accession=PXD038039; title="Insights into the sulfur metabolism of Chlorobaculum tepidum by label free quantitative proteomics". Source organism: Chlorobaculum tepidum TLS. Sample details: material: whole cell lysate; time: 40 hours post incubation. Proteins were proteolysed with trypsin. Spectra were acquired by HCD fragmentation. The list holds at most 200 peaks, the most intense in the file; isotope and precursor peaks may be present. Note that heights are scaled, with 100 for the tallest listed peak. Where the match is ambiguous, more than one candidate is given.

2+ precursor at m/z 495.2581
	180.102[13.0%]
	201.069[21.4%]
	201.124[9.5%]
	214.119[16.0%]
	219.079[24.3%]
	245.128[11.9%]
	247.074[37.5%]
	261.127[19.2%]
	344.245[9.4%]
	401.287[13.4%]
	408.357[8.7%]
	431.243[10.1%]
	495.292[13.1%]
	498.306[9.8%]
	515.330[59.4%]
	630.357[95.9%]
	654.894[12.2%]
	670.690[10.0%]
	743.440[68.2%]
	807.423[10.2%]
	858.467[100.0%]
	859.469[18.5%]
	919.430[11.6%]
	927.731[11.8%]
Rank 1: MDIDNLLR, near certain, 99%
Molecular formula: C41H72N12O14S
Precursor mass error: +0.5 ppm
Backbone bonds with an ion: 5 of 7
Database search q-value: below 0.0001
Source protein: PAS domain-containing protein (CT2071, Q8KAT4)
Residues whose order the peaks leave open: L6-R8
Peak identities: 219.08 a2, 247.07 b2, 401.29 y3, 498.31 y4-NH3, 515.33 y4, 630.36 y5, 743.44 y6, 858.47 y7, 859.47 y7 M+1